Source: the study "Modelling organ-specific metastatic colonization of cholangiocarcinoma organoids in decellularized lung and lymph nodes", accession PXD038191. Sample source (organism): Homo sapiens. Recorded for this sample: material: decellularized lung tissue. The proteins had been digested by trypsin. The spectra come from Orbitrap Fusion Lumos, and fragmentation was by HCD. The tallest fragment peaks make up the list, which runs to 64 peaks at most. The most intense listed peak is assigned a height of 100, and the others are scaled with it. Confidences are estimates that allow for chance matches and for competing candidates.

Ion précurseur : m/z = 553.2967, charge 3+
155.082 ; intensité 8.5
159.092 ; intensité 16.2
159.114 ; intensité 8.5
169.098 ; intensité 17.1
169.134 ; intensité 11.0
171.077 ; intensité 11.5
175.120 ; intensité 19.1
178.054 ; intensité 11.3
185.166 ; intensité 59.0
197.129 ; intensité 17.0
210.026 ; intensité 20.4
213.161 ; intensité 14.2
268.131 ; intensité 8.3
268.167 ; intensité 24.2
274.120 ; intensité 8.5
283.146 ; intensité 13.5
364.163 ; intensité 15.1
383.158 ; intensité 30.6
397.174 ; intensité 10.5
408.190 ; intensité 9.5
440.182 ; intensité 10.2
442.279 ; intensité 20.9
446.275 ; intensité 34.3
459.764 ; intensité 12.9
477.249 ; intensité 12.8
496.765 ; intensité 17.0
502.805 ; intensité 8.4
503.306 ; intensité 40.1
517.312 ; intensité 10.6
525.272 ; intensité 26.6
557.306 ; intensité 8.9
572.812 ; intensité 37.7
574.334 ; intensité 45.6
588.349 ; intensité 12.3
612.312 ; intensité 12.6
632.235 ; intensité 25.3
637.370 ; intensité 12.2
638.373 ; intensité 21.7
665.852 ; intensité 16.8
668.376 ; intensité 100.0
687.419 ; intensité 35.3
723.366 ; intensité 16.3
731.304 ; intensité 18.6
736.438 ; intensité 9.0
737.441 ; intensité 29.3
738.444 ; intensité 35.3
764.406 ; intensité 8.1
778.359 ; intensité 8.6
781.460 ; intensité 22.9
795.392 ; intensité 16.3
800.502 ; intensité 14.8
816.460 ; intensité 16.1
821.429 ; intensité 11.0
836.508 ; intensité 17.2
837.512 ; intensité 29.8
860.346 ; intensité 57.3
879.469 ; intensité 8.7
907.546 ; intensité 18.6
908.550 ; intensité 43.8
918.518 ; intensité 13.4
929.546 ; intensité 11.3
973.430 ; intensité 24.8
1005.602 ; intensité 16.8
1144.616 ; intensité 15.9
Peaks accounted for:
y1	175.12
y4	442.28
y6	668.38
y7	781.46
y8	918.52
y8++	459.76
y10	1144.62
y10++	572.81
y11++	665.85
y12++	723.37
b2	213.16
a2	185.17
internal PAV	268.17
internal PEH	364.16
internal PEHL	477.25
imm W	159.09
Peptide matches:
* LVN(+0.98)WPEHLPEPAVR - 0.99
Chemical formula: C77H116N20O21; Mass error: +3.5 ppm; Bonds covered: 8 of 13; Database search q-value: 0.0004; From protein: Matrix metalloproteinase-28 (MMP28, Q9H239); Species: Homo sapiens; Precursor neutral mass: 1656.868 Da; Stretches of unproven order: L1-V2, P5-E6, P9-E10, P11-V13